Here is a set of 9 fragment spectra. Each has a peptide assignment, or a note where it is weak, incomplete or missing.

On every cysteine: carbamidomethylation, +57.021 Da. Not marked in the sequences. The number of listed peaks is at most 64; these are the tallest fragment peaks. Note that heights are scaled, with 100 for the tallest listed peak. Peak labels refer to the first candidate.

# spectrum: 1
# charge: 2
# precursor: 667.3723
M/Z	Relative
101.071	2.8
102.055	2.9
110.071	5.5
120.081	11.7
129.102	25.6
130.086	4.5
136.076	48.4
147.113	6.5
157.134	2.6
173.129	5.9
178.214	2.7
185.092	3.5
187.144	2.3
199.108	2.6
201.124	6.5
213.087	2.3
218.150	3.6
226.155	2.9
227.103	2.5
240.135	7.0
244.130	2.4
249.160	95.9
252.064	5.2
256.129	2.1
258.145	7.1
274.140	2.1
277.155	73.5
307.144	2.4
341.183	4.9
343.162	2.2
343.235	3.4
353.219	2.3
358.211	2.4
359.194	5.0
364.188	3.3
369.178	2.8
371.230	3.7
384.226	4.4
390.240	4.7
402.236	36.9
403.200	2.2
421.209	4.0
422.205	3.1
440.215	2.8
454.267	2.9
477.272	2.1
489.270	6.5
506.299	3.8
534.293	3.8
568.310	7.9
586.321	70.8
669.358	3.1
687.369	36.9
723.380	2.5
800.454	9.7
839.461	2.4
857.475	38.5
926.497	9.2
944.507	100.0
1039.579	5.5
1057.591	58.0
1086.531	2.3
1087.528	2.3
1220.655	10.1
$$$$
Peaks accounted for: nothing assigned
Proposed peptide: unassigned

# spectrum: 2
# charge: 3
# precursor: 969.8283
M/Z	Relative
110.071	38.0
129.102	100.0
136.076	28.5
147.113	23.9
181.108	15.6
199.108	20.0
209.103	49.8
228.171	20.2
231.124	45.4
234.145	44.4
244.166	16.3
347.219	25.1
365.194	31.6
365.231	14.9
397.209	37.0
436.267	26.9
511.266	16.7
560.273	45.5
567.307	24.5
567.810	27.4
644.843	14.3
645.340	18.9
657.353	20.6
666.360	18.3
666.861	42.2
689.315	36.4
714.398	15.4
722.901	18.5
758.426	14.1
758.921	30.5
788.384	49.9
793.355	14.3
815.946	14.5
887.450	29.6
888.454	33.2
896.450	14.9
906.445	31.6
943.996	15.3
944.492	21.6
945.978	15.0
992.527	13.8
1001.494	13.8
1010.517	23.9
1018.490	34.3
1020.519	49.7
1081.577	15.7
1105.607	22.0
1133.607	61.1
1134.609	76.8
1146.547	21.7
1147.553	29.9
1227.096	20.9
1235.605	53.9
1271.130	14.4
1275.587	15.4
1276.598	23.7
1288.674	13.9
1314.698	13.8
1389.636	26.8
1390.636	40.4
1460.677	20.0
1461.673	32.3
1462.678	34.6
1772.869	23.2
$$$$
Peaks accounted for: nothing assigned
Proposed peptide: no confident match

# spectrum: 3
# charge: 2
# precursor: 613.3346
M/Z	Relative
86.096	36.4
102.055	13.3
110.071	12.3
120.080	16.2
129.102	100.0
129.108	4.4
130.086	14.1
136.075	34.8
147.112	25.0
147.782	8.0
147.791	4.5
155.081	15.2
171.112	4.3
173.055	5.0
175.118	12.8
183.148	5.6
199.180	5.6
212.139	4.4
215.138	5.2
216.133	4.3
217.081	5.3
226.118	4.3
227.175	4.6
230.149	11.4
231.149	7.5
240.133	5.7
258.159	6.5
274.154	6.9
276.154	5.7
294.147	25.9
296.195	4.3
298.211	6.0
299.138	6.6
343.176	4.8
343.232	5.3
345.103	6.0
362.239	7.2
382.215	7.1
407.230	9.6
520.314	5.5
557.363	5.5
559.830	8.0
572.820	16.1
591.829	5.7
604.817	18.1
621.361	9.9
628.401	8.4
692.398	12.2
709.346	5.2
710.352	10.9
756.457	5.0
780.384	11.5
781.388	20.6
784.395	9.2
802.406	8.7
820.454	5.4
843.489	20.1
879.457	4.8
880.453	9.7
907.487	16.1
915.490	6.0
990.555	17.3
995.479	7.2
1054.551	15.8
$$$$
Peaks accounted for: nothing assigned
Proposed peptide: unassigned

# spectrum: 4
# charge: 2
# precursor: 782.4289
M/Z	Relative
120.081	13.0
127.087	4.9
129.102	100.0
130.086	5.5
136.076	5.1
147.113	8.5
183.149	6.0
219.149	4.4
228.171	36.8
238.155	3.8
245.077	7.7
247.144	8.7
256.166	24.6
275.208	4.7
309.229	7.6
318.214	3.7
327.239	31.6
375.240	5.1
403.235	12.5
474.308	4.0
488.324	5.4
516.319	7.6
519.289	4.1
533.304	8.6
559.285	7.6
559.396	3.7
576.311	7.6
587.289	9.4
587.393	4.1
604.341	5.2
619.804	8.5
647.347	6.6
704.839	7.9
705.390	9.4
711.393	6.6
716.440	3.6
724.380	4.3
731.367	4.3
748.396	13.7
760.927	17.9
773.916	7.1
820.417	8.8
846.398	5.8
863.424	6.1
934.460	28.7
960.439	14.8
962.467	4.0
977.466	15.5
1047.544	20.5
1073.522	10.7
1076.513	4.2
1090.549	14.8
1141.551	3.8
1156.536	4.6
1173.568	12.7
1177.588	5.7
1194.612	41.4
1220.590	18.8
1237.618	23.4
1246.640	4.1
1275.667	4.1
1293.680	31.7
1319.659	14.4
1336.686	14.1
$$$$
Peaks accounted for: 147.11 -> y1; 275.21 -> y2; 533.30 -> y5; 604.34 -> y6; 705.39 -> y7; 820.42 -> y8; 934.46 -> y9; 1047.54 -> y10; 1194.61 -> y11; 1293.68 -> y12; 647.35 -> y12²⁺; 711.39 -> y13²⁺; 516.32 -> b4; 129.10 -> y1-H2O; 130.09 -> y1-NH3; 1177.59 -> y11-NH3; 1275.67 -> y12-H2O; 488.32 -> a4; 375.24 -> internal KVF; 120.08 -> imm F
Proposed peptide: [Acetyl]-VKVFLNDTAGSNKK via the M+1 peak [very high]
Mods: acetylation on the N-terminus
Order taken from the database: G10-N12

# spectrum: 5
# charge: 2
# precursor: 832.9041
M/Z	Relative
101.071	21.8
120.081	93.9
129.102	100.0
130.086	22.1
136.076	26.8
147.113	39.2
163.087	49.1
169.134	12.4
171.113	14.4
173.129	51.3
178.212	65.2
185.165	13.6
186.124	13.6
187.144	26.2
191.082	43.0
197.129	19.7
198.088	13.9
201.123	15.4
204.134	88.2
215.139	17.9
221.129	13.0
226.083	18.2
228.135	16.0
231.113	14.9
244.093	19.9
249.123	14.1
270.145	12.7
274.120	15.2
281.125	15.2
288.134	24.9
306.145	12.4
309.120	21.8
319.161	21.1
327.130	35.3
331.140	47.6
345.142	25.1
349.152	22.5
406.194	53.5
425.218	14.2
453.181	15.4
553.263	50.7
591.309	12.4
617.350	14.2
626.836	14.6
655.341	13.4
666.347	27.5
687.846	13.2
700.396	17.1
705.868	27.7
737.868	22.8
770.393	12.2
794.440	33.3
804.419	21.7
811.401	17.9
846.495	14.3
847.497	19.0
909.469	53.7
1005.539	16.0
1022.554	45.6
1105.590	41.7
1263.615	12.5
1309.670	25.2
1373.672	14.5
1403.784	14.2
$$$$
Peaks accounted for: 147.11 -> y1; 204.13 -> y2; 319.16 -> y3; 406.19 -> y4; 553.26 -> y5; 666.35 -> y6; 794.44 -> y7; 909.47 -> y8; 1022.55 -> y9; 1373.67 -> y12; 737.87 -> y13²⁺; 129.10 -> y1-H2O; 130.09 -> y1-NH3; 186.12 -> y2-H2O; 1105.59 -> y10-CH4SO; 1309.67 -> y12-CH4SO; 705.87 -> y13-CH4SO²⁺; 288.13 -> internal TGF-H2O; 306.15 -> internal TGF; 453.18 -> internal TGFM[Oxidation]; 120.08 -> imm F
Proposed peptide: [Acetyl]-FTGFM[Oxidation]LDKLFSDGK via the M+1 peak [very high]
Mods: acetylation on the N-terminus and oxidation on M5
Order taken from the database: G3-M5

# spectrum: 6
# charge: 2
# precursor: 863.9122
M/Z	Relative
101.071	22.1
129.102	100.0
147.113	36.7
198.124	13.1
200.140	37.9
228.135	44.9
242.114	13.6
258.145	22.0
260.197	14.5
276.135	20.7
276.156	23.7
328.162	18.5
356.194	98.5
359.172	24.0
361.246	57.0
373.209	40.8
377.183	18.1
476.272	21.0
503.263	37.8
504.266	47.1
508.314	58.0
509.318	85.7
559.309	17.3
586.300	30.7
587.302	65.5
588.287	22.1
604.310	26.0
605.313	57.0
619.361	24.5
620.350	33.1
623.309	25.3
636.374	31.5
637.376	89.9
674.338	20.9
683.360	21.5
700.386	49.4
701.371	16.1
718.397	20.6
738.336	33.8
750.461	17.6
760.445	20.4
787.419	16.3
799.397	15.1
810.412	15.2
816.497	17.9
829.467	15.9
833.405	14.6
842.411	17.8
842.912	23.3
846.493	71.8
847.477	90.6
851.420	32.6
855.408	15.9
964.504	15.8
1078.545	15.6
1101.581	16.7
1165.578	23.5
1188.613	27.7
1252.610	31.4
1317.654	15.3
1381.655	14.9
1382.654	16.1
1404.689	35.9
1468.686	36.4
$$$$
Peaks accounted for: 147.11 -> y1; 276.16 -> y2; 476.27 -> y4; 623.31 -> y5; 738.34 -> y6; 851.42 -> y7; 964.50 -> y8; 1078.55 -> y9; 1165.58 -> y10; 1252.61 -> y11; 1381.66 -> y12; 1468.69 -> y13; 258.15 -> b2; 129.10 -> y1-H2O; 559.31 -> y5-CH4SO; 674.34 -> y6-CH4SO; 787.42 -> y7-CH4SO; 833.41 -> y7-H2O; 1101.58 -> y10-CH4SO; 1188.61 -> y11-CH4SO; 1317.65 -> y12-CH4SO; 1404.69 -> y13-CH4SO; 1382.65 -> y12+i
Proposed peptide: [Acetyl]-SKSESSNLLDM[Oxidation]SIEK via the M+1 peak [very high]
Mods: acetylation on the N-terminus and oxidation on M11
Order taken from the database: S1-K2, S12-I13

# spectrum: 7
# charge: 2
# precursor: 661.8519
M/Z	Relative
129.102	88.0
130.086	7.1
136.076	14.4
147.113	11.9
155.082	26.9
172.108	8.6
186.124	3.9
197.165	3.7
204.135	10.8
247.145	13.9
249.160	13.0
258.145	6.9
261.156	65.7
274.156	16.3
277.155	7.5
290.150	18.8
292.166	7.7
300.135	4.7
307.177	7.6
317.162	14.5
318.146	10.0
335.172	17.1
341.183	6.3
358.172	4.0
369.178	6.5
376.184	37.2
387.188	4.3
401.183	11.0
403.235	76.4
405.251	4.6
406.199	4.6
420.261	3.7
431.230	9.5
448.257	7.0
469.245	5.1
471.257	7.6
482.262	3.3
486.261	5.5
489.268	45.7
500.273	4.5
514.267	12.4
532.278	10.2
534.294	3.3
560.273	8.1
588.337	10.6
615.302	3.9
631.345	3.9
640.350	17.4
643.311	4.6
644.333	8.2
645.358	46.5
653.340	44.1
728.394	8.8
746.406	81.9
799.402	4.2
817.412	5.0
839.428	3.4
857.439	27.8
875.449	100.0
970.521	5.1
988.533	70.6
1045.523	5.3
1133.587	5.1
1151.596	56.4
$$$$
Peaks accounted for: nothing assigned
Proposed peptide: no confident match

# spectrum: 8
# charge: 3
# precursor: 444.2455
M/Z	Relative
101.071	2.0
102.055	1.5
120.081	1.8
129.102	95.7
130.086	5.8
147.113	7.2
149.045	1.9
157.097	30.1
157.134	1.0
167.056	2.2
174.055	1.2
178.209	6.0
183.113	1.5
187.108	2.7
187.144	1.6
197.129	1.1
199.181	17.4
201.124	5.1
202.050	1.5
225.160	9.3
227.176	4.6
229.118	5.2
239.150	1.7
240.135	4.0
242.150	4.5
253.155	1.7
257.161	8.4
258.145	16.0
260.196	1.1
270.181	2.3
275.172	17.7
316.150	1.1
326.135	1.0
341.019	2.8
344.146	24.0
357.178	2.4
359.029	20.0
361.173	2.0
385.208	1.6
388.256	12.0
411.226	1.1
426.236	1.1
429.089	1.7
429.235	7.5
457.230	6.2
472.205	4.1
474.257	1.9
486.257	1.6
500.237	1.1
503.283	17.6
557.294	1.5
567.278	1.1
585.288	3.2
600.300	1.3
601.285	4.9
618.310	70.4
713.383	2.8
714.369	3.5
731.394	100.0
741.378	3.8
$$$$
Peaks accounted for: 147.11 -> y1; 260.20 -> y2; 618.31 -> y5; 731.39 -> y6; 258.15 -> b2; 129.10 -> y1-H2O; 130.09 -> y1-NH3; 601.29 -> y5-NH3; 714.37 -> y6-NH3; 240.14 -> b2-H2O; 344.15 -> internal N[Deamidated]N[Deamidated]L; 357.18 -> internal LQN[Deamidated]; 472.21 -> internal LQN[Deamidated]N[Deamidated]; 101.07 -> imm Q; 102.06 -> imm E
Proposed peptide: KELTQLQN[Deamidated]N[Deamidated]LK [moderate] / KELTQLQ[Deamidated]NN[Deamidated]LK [very low] / KELTQLQ[Deamidated]N[Deamidated]NLK [very low]
Positional isomers that this scan does not fully resolve.

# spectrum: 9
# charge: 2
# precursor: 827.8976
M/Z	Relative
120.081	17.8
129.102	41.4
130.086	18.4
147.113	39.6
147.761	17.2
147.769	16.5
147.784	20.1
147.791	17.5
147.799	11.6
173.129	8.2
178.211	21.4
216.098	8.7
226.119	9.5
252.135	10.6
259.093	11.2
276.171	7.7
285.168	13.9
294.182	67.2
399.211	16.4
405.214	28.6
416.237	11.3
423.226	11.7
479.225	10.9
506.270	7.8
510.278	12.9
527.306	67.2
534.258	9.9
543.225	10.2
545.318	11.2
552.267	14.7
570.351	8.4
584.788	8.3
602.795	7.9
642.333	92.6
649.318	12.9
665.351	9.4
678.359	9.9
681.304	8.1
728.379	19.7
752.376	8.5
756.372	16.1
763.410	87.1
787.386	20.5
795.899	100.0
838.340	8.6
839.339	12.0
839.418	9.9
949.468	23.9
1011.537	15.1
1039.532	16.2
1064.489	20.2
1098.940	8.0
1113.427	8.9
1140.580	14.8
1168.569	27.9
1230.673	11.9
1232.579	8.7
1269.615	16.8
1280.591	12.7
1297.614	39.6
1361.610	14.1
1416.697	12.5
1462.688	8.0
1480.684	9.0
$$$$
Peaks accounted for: 147.11 -> y1; 294.18 -> y2; 423.23 -> y3; 552.27 -> y4; 665.35 -> y5; 752.38 -> y6; 285.17 -> b2; 399.21 -> b3; 527.31 -> b4; 642.33 -> b5; 756.37 -> b6; 1232.58 -> b10; 1361.61 -> b11; 681.30 -> b11²⁺; 129.10 -> y1-H2O; 130.09 -> y1-NH3; 276.17 -> y2-H2O; 405.21 -> y3-H2O; 534.26 -> y4-H2O; 949.47 -> y8-CH4SO; 1064.49 -> y9-CH4SO; 1480.68 -> y12-H2O; 510.28 -> b4-NH3; 839.42 -> b7-CH4SO; 1039.53 -> b9-CH4SO; 1168.57 -> b10-CH4SO; 1297.61 -> b11-CH4SO; 728.38 -> a6; 795.90 -> p-CH4SO²⁺; 120.08 -> imm F
Proposed peptide: RQNKN[Deamidated]NM[Oxidation]SLEEFK [high] / RQNKNN[Deamidated]M[Oxidation]SLEEFK [very low]
Positional isomers that this scan does not fully resolve.
Mods: deamidation on N5 and oxidation on M7
Order taken from the database: R1-Q2

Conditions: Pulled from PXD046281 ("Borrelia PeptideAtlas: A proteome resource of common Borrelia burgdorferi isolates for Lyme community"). This sample is of Borreliella burgdorferi origin. Cultured spirochetes; membrane proteins enriched by surface biotinylation, total proteome fractionated by high pH reversed-phase chromatography; tryptic digests analysed by LC-MS/MS (Q Exactive and other instruments).